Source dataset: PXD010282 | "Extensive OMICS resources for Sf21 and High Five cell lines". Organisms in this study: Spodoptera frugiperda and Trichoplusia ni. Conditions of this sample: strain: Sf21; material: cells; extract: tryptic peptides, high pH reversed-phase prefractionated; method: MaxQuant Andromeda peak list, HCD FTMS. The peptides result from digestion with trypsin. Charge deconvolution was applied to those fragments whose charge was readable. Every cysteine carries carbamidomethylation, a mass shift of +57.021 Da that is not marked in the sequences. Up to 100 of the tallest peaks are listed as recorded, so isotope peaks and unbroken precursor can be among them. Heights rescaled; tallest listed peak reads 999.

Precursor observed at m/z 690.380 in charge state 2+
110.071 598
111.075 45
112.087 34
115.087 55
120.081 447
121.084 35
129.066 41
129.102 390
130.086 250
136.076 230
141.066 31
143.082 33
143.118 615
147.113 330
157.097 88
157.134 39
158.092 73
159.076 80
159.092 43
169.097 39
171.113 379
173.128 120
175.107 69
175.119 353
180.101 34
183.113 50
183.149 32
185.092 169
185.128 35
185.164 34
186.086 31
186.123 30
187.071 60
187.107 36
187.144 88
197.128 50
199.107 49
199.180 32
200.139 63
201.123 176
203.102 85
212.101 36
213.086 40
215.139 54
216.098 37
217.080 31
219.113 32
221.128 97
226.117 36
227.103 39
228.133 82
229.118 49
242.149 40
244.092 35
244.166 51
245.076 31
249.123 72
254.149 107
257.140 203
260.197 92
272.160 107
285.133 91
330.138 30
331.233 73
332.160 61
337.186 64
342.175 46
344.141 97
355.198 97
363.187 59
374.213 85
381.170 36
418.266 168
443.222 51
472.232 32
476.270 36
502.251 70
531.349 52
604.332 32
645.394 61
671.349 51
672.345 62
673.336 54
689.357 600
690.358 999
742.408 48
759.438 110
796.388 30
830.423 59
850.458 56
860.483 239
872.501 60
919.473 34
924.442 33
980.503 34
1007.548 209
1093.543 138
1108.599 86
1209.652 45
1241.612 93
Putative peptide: AVTTFTNNLSALK (prob. 0.99)
Modified residues: none; Molecular formula: C61H102N16O20; Monoisotopic mass: 1378.7456 Da; Cleavages seen: 11 of 12; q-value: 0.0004; Order taken from the database: A1-V2
Matched peaks: 147.11 (y1); 260.20 (y2); 331.23 (y3); 418.27 (y4); 531.35 (y5); 645.39 (y6); 759.44 (y7); 860.48 (y8); 1007.55 (y9); 1108.60 (y10); 1209.65 (y11); 171.11 (b2); 272.16 (b3); 129.10 (y1-H2O); 130.09 (y1-NH3); 742.41 (y7-NH3); 254.15 (b3-H2O); 355.20 (b4-H2O); 143.12 (a2); 244.17 (a3); 330.14 (TNN internal); 342.18 (NNL internal); 443.22 (TNNL internal); 120.08 (immonium F); 121.08 (immonium F iso1)